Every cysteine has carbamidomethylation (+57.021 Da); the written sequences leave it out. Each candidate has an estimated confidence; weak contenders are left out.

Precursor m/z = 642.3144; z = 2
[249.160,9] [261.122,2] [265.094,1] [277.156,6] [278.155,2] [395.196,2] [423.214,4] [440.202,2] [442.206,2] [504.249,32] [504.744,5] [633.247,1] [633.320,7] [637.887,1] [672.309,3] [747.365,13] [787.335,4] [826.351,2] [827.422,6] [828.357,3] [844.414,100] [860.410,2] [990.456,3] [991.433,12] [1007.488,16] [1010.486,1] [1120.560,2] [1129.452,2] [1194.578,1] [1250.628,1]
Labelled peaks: {"633.320": "y_5", "747.365": "y_6 +N", "844.414": "y_7 +P", "1007.488": "y_8 +Y", "504.249": "y_8^2", "1120.560": "y_9 +L", "277.156": "b_2 +YL", "990.456": "y_8-17", "249.160": "a_2", "261.122": "internal YP"}
Assignment: YLYPNEEISR, 99%
PTMs: none
Formula: C58H86N14O19
Precursor error: -4.0 ppm
Share of listed intensity explained: 77%
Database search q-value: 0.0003
Protein's organism: Flavobacterium johnsoniae
Specificity: one end was not made by the enzyme
Residues the ladder does not order: E6-R10

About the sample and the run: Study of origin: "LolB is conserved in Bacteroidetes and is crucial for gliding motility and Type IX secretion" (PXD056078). Origin (species): Flavobacterium johnsoniae. Digestion was done with trypsin. MS instrument: timsTOF Pro.